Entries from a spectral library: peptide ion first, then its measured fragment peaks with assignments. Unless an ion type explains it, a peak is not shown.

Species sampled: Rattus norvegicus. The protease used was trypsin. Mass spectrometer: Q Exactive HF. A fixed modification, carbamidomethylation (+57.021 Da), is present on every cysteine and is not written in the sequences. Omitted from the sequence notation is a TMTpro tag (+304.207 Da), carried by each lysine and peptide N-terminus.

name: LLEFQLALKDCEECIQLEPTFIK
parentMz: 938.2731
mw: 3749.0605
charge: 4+
mass: [120.081, 305.215, 418.299, 451.320, 531.383, 564.404, 660.425, 711.473, 807.494, 812.519, 909.574, 935.553, 1038.616, 1048.638, 1119.676, 1665.061, 1780.088, 1940.106, 2069.163, 2198.205, 2330.238, 2358.232, 2599.380]
RelativeIntensity: [267, 106, 142, 767, 147, 333, 320, 243, 205, 135, 1000, 416, 92, 244, 221, 593, 281, 98, 183, 326, 110, 422, 232]
ann: ["imm. F", "whole tag", "b1", "y1", "b2", "y2", "b3", "y3", "b4", "y4", "y5", "b5", "y6", "b6", "b7", "b9", "b10", "b11", "b12", "b13", "a14", "b14", "b16"]
Confidence in the match: confident, 99%